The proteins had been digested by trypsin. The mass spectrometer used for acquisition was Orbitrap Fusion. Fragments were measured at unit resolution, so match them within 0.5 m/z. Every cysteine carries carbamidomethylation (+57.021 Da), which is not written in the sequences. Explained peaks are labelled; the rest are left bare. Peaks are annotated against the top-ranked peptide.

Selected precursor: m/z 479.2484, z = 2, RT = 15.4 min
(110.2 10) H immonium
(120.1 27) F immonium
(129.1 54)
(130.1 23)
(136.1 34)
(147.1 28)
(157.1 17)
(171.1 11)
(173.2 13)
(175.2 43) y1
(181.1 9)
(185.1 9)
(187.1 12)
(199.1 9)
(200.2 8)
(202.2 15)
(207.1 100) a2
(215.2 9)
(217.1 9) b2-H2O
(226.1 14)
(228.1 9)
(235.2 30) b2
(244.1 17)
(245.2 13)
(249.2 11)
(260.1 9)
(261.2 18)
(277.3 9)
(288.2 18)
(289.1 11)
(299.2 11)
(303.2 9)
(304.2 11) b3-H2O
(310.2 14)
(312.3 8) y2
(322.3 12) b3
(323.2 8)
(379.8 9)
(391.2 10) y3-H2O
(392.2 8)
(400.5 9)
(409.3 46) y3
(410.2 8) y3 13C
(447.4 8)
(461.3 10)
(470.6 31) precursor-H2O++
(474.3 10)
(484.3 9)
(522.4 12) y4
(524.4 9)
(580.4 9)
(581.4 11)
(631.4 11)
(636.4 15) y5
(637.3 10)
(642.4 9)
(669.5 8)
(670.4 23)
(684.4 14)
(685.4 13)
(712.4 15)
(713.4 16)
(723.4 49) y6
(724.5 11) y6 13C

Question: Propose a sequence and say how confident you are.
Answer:
1. SFSNLPHR: 99%

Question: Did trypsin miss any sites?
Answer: None were missed.

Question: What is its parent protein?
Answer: UDP-N-acetylmuramoylalanine--D-glutamate ligase (murD, P57313), residues 298 to 305.

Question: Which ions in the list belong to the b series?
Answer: b2 and b3.

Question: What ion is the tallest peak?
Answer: For m/z 207.1, the assignment is a2: the first 2 residues (SF), charge 1+, minus CO.